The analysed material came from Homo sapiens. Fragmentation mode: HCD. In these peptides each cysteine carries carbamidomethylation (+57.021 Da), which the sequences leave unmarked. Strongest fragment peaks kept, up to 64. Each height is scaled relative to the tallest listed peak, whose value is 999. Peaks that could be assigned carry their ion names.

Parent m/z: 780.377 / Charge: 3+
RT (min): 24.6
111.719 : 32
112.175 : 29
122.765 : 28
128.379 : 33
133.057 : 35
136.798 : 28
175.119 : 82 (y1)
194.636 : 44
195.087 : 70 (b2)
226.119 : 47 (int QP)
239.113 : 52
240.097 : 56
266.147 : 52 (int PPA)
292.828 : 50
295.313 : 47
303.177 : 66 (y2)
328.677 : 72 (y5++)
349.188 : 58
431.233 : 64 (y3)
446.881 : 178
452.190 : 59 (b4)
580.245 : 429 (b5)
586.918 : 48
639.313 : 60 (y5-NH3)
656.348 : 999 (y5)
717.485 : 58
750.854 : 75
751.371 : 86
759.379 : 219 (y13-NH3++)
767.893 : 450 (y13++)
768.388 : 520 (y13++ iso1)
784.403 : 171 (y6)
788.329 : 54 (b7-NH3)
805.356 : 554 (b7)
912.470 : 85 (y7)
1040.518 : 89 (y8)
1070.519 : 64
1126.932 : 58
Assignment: HGEQQPQPPATQQQQPQQQR (prob. 99%)
Mods: none
Formula: C96H151N35O34
Theoretical neutral mass: 2338.1163 Da
Intensity explained: 80%
Bonds covered: 11 of 19
Observed mass: 2338.109 Da
Order not shown by the fragments: H1-G2, E3-Q4, P6-Q7, P8-Q12, P16-Q17